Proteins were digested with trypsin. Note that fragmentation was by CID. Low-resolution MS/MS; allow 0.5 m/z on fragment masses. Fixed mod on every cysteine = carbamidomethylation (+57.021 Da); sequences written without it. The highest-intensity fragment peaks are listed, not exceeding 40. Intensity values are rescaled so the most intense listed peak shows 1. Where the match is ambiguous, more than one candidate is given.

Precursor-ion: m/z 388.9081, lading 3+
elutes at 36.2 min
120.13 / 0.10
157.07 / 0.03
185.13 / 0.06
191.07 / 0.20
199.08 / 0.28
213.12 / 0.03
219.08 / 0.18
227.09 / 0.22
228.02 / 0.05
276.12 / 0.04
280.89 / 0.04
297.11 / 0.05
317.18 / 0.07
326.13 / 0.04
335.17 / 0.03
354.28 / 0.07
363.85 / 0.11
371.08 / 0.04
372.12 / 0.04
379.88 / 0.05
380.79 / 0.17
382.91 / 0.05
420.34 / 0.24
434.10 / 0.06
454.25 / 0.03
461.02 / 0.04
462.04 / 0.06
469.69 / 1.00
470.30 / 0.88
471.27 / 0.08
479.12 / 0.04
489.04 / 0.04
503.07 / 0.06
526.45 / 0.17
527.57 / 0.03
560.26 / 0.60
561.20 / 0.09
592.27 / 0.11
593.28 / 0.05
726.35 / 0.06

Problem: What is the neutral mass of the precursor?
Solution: Mass (neutral) 1163.702 Da, computed as (m/z − 1.00728) × 3.

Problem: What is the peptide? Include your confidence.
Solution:
1. ILVIGGTGHLGK (0.95)

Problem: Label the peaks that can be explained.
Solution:
| m/z | ion |
|---|---|
| 199.08 | a2+ or y6-H2O+++ |
| 227.09 | b2+ |
| 317.18 | y3+ |
| 335.17 | y7++ |
| 363.85 | y8++ |
| 420.34 | y9++ |
| 454.25 | y4+ |
| 469.69 | y10++ |
| 526.45 | y11++ |
| 726.35 | y8+ |

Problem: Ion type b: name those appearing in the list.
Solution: b2.

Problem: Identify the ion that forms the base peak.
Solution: The ion at m/z 469.69 is y10++, corresponding to the last 10 residues (VIGGTGHLGK), charge 2+.

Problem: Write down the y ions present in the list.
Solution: y3, y4, y7, y8, y9, y10 and y11.

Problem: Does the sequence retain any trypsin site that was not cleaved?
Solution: Zero.